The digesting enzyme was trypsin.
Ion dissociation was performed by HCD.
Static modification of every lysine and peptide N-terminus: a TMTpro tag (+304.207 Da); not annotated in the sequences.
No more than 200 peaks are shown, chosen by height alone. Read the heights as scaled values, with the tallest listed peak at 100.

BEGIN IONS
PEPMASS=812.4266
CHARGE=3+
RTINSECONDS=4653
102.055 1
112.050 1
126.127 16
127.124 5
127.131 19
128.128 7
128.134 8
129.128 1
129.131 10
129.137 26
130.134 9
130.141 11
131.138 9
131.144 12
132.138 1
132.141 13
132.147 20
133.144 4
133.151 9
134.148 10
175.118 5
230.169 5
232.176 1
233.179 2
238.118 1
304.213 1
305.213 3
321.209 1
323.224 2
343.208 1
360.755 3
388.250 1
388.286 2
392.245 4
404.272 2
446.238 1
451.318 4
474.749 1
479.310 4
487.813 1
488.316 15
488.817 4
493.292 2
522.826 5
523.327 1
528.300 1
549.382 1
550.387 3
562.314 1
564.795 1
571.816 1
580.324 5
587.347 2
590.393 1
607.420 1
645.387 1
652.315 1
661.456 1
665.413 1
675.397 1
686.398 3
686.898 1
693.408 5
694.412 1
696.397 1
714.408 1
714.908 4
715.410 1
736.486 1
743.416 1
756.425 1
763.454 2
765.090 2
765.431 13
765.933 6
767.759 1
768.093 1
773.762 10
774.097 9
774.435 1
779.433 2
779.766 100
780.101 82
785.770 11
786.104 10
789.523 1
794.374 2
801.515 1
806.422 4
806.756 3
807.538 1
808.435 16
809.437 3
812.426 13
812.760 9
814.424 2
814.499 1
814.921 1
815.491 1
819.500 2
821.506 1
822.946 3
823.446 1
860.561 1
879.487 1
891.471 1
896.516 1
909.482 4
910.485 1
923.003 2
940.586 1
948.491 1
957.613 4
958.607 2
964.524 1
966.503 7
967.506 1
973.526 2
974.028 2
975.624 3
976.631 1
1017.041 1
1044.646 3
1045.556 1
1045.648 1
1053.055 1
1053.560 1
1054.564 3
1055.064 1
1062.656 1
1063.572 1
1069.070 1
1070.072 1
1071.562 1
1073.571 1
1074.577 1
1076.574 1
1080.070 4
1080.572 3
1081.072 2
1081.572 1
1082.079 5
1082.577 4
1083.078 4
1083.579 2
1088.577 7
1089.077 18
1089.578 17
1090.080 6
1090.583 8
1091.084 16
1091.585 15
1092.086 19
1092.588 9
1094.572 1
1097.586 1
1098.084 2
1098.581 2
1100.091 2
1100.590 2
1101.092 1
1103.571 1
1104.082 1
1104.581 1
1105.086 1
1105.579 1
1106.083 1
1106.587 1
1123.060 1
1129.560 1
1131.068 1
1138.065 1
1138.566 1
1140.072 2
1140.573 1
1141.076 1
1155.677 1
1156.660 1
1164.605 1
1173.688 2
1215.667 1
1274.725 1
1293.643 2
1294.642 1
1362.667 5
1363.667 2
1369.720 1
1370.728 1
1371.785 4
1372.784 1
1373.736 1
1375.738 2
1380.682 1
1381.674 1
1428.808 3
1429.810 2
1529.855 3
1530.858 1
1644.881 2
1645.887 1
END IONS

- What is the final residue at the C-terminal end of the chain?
  R = arginine.

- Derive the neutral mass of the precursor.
  2434.258 Da; that is (m/z − 1.00728) times 3.

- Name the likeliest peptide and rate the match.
  STSIDTGPTES[Phospho]PASLKR (confidence 99%)

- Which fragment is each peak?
  * 779.766 = precursor-H3PO4^3+
* 780.101 = precursor-H3PO4^3+ iso1
* 129.137 = reporter
* 132.147 = reporter
* 127.131 = reporter
* 808.435 = b5
* 126.127 = reporter
* 488.316 = y6^2+
* 765.431 = y12-H3PO4^2+
* 812.426 = precursor^3+
* 132.141 = reporter
* 131.144 = reporter
* 130.141 = reporter
* 134.148 = reporter
* 129.131 = reporter
* 131.138 = reporter
* 130.134 = reporter
* 133.151 = reporter
* 812.760 = precursor^3+ iso1
* 128.134 = reporter
* 966.503 = b7
* 128.128 = reporter
* 765.933 = y12-H3PO4^2+ iso1
* 175.118 = y1
* 127.124 = reporter
* 1362.667 = b11-H3PO4
* 580.324 = b3
* 693.408 = b4
* 522.826 = y7-H3PO4^2+
* 133.144 = reporter
* 714.908 = y11-H3PO4^2+
* 488.817 = y6^2+ iso1
* 909.482 = b6
* 806.422 = precursor-H2O^3+
* 957.613 = y6-H2O
* 479.310 = y6-H2O^2+
* 392.245 = b1
* 1371.785 = y10-H3PO4
* 686.398 = y10-H3PO4^2+
* 975.624 = y6
* 1529.855 = y12-H3PO4
* 806.756 = precursor-H2O^3+ iso1
* 809.437 = b5 iso1
* 1428.808 = y11-H3PO4
* 1044.646 = y7-H3PO4
* 360.755 = y3^2+
* 822.946 = y13-H3PO4^2+
* 305.213 = whole tag
* 587.347 = y8-H3PO4^2+
* 973.526 = y16-H3PO4^2+
* 814.424 = y12^2+
* 493.292 = b2
* 404.272 = y4^2+
* 1644.881 = y13-H3PO4
* 1293.643 = b10
* 923.003 = y15-H3PO4^2+
* 1173.688 = y8-H3PO4
* 1363.667 = b11-H3PO4 iso1
* 974.028 = y16-H3PO4^2+ iso1
* 1429.810 = y11-H3PO4 iso1
* 715.410 = y11-H3PO4^2+ iso1
* 571.816 = y7^2+
* 1372.784 = y10-H3PO4 iso1
* 523.327 = y7-H3PO4^2+ iso1
* 807.538 = y4
* 665.413 = a4
* 1530.858 = y12-H3PO4 iso1
* 562.314 = b3-H2O
* 967.506 = b7 iso1
* 1164.605 = b9
* 1645.887 = y13-H3PO4 iso1
* 686.898 = y10-H3PO4^2+ iso1
* 948.491 = b7-H2O
* 304.213 = y2^2+
* 814.921 = y12^2+ iso1
* 1045.648 = y7-H3PO4 iso1
* 879.487 = y14-H3PO4^2+
* 590.393 = y2-NH3
* 910.485 = b6 iso1
* 1131.068 = b16^2+
* 694.412 = b4 iso1
* 823.446 = y13-H3PO4^2+ iso1
* 675.397 = b4-H2O
* 1274.725 = y9-H3PO4
* 976.631 = y6 iso1
* 129.128 = reporter
* 801.515 = int(PASLK)
* 891.471 = b6-H2O
* 607.420 = y2
* 860.561 = y5-H2O
* 1294.642 = b10 iso1
* 789.523 = y4-H2O
* 132.138 = reporter
* 102.055 = E immonium

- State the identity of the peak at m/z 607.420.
  m/z 607.420 = y2; the last 2 residues (KR), charge 1+.

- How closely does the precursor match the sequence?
  The calculated value is m/z 812.4273, and the resulting error is -0.9 ppm.